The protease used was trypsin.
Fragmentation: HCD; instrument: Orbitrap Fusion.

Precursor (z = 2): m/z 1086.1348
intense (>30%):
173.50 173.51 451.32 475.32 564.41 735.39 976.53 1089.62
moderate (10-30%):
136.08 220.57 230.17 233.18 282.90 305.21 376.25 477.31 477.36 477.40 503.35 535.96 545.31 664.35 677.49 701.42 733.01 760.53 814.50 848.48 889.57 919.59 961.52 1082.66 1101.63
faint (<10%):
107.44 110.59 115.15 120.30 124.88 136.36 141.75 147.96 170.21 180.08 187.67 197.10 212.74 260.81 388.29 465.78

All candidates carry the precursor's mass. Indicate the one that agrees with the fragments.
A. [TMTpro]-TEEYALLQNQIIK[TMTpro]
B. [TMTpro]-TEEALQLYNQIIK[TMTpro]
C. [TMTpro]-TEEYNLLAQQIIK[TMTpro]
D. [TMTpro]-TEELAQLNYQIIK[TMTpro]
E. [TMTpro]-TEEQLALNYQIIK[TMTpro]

Chosen: B ([TMTpro]-TEEALQLYNQIIK[TMTpro]).

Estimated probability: 99%
What each peak is: 136.08 Y immonium | 305.21 cleaved tag | 451.32 y1 | 564.41 y2 | 664.35 b3 | 677.49 y3 | 735.39 b4 | 848.48 b5 | 919.59 y5 | 976.53 b6 | 1082.66 y6 | 1089.62 b7